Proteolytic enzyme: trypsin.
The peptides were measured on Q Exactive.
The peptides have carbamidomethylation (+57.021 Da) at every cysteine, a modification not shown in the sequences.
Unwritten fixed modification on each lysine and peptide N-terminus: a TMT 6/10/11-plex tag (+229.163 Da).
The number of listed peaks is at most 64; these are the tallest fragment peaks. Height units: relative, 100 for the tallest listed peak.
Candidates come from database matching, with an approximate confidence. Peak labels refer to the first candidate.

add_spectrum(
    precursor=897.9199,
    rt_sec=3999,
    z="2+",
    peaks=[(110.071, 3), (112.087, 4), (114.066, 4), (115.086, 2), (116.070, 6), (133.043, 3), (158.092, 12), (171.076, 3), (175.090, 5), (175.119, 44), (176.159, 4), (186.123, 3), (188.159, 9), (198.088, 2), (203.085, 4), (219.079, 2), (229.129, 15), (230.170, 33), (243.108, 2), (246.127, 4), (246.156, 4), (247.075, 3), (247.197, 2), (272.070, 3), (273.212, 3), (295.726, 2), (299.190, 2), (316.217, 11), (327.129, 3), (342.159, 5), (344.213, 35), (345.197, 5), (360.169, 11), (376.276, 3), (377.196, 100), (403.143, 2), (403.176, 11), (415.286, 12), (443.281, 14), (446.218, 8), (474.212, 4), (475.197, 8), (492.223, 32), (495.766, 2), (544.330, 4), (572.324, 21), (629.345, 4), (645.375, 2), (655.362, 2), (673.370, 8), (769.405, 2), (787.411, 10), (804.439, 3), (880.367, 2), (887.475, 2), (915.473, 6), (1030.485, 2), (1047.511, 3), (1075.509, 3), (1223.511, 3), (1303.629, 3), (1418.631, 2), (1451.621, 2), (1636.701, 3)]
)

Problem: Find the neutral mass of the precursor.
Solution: 1793.825 Da, where the mass equals 2 times (m/z − 1.00728).

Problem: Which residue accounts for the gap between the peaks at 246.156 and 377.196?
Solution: Spacing 131.040 -> methionine (M), residue mass 131.040.

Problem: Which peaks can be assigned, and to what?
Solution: R-NH3 immonium = 112.087, C(cam) immonium = 133.043, y1-NH3 = 158.092, internal MA-CO = 175.090, y1 = 175.119, internal MA = 203.085, internal N[Deamidated]M-CO = 219.079, y2-NH3 = 229.129, whole tag = 230.170, internal NQ = 243.108, y2 = 246.156, internal N[Deamidated]M = 247.075, a1 = 316.217, b1 = 344.213, y3-NH3 = 360.169, y3 = 377.196, a2 = 415.286, b2 = 443.281, y4-H2O = 474.212, y4-NH3 = 475.197, y4 = 492.223, a3 = 544.330, b3 = 572.324, a4 = 645.375, b4-H2O = 655.362, b4 = 673.370, b5-H2O = 769.405, b5 = 787.411, y7 = 880.367, a6 = 887.475, b6 = 915.473, a7 = 1047.511, b7 = 1075.509, y10 = 1223.511, b10 = 1418.631, y12 = 1451.621

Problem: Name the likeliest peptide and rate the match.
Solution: NVETNQCLDN[Deamidated]MAR
P(correct): 99%

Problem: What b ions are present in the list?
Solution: b1, b2, b3, b4, b5, b6, b7 and b10.

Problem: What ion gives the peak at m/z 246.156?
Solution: You are looking at y2 at m/z 246.156, which corresponds to the last 2 residues (AR), charge 1+.